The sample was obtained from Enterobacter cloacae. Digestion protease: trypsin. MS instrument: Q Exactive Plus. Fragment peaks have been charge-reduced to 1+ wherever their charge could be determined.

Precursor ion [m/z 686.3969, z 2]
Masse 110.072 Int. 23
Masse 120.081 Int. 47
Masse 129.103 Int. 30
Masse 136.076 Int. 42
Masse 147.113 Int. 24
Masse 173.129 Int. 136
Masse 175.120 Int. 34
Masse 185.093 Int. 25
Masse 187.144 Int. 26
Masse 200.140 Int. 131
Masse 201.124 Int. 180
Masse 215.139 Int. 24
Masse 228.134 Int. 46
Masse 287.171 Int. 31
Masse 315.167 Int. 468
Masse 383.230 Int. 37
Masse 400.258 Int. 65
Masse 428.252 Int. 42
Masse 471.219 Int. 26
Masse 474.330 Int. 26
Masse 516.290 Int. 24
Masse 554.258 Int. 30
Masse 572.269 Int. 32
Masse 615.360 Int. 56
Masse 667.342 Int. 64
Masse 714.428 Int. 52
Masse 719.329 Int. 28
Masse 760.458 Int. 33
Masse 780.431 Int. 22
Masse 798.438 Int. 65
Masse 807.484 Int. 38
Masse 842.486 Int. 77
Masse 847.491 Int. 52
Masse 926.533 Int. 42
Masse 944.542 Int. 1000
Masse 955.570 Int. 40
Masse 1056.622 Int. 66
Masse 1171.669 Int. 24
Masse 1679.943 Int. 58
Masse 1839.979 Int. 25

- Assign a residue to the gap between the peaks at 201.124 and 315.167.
  The residue matching the gap of 114.043 is asparagine (N), residue mass 114.043.

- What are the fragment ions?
  m/z 147.11: y1+ +K
m/z 474.33: y4+ +TLI
m/z 760.46: y8+
m/z 847.49: y9+ +S
m/z 944.54: y10+ +P
m/z 1171.67: y12+ +NI
m/z 201.12: b2+ +SL
m/z 315.17: b3+ +N
m/z 428.25: b4+ +I
m/z 129.10: y1-H2O+
m/z 926.53: y10-H2O+
m/z 173.13: a2+
m/z 287.17: a3+
m/z 400.26: a4+
m/z 185.09: internal PS
m/z 187.14: internal TL-CO
m/z 200.14: internal LN-CO
m/z 215.14: internal TL
m/z 228.13: internal LN
m/z 471.22: internal PSSGAA

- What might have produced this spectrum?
  SLNIPSSGAATLIK (near certain, 99%)

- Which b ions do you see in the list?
  b2, b3 and b4.

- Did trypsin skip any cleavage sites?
  The peptide contains none.

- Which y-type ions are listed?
  y1, y4, y8, y9, y10 and y12.

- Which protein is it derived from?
  SEC-C domain-containing protein (HWQ14_16325, A0A7H8UI14), residues 493 to 506.